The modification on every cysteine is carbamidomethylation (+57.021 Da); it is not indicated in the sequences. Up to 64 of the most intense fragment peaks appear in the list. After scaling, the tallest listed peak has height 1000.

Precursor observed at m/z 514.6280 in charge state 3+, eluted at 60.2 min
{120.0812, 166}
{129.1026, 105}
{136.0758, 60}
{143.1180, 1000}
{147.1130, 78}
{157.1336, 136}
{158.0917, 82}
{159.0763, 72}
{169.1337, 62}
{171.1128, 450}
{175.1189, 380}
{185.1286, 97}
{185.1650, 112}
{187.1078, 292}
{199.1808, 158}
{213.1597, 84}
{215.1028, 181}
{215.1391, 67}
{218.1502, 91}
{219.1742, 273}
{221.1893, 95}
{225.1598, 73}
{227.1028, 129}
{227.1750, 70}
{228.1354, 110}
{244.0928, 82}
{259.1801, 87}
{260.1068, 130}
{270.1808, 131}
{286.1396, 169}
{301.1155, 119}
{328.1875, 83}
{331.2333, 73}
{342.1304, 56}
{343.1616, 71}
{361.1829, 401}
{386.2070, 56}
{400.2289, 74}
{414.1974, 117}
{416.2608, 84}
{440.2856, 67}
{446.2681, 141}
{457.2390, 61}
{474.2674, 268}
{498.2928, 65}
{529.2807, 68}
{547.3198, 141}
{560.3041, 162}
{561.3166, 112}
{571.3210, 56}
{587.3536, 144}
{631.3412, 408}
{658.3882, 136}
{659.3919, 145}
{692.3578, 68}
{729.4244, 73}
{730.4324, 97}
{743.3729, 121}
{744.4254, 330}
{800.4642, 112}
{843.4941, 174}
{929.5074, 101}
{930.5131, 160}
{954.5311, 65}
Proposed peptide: GLVGLMQVLANDLAK (confidence 0.99)
Modified residues: none | Elemental formula: C68H120N18O20S | Calculated monoisotopic mass: 1540.8647 Da | Share of listed intensity explained: 36% | Bond coverage: 10 of 14 | From protein: Dehydrogenase (FRAAL0356, Q0RTR6) | Organism: Frankia alni | Precursor neutral mass: 1540.862 Da
Labelled peaks:
* 129.10 = y1-H2O
* 143.12 = a2
* 147.11 = y1
* 171.11 = b2
* 218.15 = y2
* 270.18 = b3
* 301.12 = internal AND
* 331.23 = y3
* 343.16 = internal NDL
* 414.20 = internal LAND
* 440.29 = b5
* 560.30 = y5
* 631.34 = y6
* 744.43 = y7
* 843.49 = y8
* 954.53 = y9-NH3

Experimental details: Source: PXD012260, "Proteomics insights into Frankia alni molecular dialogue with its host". Species sampled: Frankia alni ACN14a. Sample details: strain: ACN14a. Digest: trypsin. The experiment used Q Exactive as its mass spectrometer.